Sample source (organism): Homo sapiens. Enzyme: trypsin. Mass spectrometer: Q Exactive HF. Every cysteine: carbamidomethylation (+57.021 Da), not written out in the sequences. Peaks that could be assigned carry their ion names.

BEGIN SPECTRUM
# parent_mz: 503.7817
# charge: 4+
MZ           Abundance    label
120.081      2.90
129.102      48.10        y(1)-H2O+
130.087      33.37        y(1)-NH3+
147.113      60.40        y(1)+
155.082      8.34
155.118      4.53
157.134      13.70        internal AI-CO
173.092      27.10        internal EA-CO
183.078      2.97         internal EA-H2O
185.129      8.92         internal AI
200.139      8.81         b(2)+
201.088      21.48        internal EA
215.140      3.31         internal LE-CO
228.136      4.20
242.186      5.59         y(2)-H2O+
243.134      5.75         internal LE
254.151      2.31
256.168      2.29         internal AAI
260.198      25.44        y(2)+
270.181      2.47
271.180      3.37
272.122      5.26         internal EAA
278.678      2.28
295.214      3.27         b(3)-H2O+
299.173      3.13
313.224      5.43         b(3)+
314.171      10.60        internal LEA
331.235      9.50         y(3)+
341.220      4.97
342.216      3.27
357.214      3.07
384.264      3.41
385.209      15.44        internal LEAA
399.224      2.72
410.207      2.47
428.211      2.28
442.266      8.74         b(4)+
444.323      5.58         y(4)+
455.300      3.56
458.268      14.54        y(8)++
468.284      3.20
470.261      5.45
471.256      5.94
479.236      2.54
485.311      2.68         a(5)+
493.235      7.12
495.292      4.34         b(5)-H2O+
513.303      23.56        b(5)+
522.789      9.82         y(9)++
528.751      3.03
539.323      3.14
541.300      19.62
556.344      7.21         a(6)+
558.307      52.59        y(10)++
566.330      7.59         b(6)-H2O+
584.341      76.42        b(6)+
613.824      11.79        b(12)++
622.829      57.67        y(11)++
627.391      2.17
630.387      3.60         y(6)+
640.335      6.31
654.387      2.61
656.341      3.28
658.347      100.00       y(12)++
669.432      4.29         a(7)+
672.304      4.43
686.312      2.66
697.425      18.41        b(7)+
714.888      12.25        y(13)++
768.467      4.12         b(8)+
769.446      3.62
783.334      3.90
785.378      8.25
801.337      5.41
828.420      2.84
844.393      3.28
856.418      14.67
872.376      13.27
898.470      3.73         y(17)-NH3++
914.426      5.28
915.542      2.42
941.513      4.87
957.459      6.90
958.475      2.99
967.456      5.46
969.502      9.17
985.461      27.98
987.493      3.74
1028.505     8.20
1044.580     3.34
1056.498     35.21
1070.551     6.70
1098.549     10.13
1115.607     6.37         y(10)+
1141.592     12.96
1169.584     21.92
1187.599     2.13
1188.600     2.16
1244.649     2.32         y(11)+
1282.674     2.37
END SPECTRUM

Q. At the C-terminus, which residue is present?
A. Lysine [K].

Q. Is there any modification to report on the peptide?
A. Modifications to report: none.

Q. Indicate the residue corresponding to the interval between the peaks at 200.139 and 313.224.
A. Between the peaks lies a gap of 113.085, matching leucine or isoleucine (L/I), for which the residue mass is 113.084.

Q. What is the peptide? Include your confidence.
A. AKLEAAIAEAEERGELALK
How sure: firm

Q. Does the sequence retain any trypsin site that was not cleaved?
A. 2, namely after K2 and R13.

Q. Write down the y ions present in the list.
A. y1, y2, y3, y4, y6, y8, y9, y10, y11, y12 and y13.